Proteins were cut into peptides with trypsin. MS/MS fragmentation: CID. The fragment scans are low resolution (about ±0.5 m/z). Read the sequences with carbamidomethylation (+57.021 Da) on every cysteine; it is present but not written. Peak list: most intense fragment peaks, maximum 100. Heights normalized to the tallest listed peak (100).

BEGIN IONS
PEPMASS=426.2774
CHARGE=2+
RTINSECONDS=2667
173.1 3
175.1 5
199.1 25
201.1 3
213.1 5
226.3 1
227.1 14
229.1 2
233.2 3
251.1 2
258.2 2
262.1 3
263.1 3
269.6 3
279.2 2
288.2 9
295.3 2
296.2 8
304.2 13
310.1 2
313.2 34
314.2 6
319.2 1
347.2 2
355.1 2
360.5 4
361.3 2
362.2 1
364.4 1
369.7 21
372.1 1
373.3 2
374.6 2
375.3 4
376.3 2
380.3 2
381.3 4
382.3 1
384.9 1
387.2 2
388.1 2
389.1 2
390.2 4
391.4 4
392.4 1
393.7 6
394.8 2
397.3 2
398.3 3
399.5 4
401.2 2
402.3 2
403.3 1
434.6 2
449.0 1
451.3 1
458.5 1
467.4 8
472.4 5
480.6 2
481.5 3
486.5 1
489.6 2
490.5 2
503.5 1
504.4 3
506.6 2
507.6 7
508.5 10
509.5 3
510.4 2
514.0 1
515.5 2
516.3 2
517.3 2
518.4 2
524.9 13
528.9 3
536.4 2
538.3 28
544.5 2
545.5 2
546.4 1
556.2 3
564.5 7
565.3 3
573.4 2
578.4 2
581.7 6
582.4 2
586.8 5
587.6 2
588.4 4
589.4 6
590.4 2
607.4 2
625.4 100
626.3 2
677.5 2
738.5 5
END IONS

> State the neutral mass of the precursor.
850.540 Da, i.e. (m/z − 1.00728) × 2.

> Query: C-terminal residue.
That is arginine (R).

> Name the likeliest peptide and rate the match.
LLSLHLR - 90%

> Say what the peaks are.
mz,ion
625.4,y5
313.2,y5^2+
538.3,y4
199.1,a2
369.7,y6^2+
227.1,b2
304.2,y5-H2O^2+
288.2,y2
296.2,b3-H2O
564.5,b5
175.1,y1
738.5,y6
626.3,y5 isotope